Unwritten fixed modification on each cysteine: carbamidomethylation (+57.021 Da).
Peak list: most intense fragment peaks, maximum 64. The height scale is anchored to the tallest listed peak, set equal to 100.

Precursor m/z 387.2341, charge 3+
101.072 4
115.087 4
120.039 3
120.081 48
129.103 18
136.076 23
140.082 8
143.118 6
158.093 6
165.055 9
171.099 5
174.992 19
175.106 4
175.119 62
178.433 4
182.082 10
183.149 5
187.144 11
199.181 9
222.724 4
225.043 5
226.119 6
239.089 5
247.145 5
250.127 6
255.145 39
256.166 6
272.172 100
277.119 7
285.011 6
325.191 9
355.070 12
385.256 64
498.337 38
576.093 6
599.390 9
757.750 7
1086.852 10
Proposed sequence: DKVFATIIPR
Chance of being right: 0.95
Calculated mass: 1158.6761 Da | Share of listed intensity explained: 64% | Bond coverage: 5 of 9 | Source protein: ParA family ATPase (TPE_1033, S6A8B3) | Residues: 204-213 | Precursor neutral mass: 1158.680 Da | Stretches of unproven order: D1-A5
Assigned peaks: 175.119 = y1 +R, 272.172 = y2 +P, 385.256 = y3 +I, 498.337 = y4 +I, 599.390 = y5 +T, 158.093 = y1-17, 255.145 = y2-17, 226.119 = b2-18, 325.191 = b3-18, 247.145 = internal-VF, 120.081 = imm F

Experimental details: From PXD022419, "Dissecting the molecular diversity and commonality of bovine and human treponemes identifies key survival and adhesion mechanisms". Sample details: organism: Treponema pedis; material: cell pellet. Proteins were digested with trypsin. The measurements were made on Q Exactive.